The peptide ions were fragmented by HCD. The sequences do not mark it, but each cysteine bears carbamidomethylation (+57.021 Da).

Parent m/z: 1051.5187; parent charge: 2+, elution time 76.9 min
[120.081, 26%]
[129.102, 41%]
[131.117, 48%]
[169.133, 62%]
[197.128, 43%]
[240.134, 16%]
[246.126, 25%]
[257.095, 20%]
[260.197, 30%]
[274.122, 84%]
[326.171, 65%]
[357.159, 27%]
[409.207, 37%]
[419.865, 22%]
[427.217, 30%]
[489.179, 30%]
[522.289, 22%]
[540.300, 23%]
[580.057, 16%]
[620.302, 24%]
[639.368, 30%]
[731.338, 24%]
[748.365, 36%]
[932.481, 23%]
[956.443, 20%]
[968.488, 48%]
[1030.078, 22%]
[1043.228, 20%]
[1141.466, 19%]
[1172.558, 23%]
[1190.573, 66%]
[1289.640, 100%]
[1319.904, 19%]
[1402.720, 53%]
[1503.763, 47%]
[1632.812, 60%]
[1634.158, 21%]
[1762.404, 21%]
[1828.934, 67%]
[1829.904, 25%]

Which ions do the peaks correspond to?
y2+ 260.197
y5+ 620.302
y6+ 748.365
y8+ 932.481
y10+ 1190.573
y11+ 1289.640
y12+ 1402.720
y13+ 1503.763
y14+ 1632.812
y16+ 1828.934
b2+ 274.122
y6-NH3+ 731.338
y10-H2O+ 1172.558
a2+ 246.126
PV-CO internal 169.133
PV internal 197.128
PVE internal 326.171
CPV internal 357.159
PVET internal 427.217
QCAE internal 489.179
PVETL internal 540.300
PVETLV internal 639.368

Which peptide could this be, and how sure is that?
#1 ICPVETLVEEAIQCAEKI, 90%

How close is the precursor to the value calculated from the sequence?
The error is -9.8 ppm relative to the theoretical m/z of 1051.5290.

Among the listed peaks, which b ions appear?
b2.

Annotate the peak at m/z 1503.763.
The peak at m/z 1503.763 is the ion y13+, which here means the last 13 residues (TLVEEAIQCAEKI), charge 1+.